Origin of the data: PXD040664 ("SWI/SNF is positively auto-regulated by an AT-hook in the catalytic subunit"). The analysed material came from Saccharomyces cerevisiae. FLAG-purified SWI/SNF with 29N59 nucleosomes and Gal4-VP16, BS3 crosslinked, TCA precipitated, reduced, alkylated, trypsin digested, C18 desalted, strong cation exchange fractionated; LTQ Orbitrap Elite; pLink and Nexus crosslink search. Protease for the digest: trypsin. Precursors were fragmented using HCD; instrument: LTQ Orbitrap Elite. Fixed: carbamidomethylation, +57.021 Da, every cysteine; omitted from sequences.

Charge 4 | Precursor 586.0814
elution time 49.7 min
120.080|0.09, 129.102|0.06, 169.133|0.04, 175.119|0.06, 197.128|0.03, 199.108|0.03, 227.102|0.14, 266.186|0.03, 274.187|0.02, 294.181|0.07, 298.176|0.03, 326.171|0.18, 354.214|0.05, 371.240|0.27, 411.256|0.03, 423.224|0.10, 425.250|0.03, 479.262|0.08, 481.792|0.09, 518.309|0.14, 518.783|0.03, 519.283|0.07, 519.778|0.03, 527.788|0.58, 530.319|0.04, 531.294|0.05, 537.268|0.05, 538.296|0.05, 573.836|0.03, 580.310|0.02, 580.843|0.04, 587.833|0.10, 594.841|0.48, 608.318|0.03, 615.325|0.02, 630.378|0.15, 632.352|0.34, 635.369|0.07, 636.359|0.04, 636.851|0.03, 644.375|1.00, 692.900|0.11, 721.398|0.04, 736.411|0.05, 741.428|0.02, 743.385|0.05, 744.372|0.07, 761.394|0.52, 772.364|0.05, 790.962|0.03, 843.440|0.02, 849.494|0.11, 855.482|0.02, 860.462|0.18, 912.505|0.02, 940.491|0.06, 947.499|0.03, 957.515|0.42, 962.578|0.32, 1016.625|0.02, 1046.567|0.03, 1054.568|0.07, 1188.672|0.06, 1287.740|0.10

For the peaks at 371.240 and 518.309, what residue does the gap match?
The interval measures 147.069 and matches phenylalanine (F), residue mass 147.068.

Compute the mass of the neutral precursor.
Multiplying (m/z − 1.00728) by 4 gives a neutral mass of 2340.296 Da.

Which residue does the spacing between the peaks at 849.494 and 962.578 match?
Gap 113.084: leucine or isoleucine (L/I), residue mass 113.084.

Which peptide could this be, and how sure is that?
- IKTQQHILPEVPPVENFPVR | 99%

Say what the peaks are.
175.119: y1
274.187: y2
371.240: y3
518.309: y4
632.352: y5
761.394: y6
860.462: y7
957.515: y8
479.262: y8^2
1054.568: y9
527.788: y9^2
736.411: b6
849.494: b7
425.250: b7^2
962.578: b8
481.792: b8^2
530.319: b9^2
1188.672: b10
594.841: b10^2
1287.740: b11
644.375: b11^2
692.900: b12^2
741.428: b13^2
790.962: b14^2
855.482: b15^2
912.505: b16^2
354.214: y3-NH3
615.325: y5-NH3
743.385: y6-H2O
744.372: y6-NH3
843.440: y7-NH3
940.491: y8-NH3
518.783: y9-H2O^2
635.369: b11-H2O^2
169.133: int VP-CO
197.128: int VP
199.108: int PE-CO
227.102: int PE
294.181: int VPP
326.171: int PEV
423.224: int PEVP
537.268: int PPVEN
120.080: F immonium

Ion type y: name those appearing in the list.
y1, y2, y3, y4, y5, y6, y7, y8 and y9.

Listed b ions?
b6, b7, b8, b9, b10, b11, b12, b13, b14, b15 and b16.

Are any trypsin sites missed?
Total missed: 1 (after K2).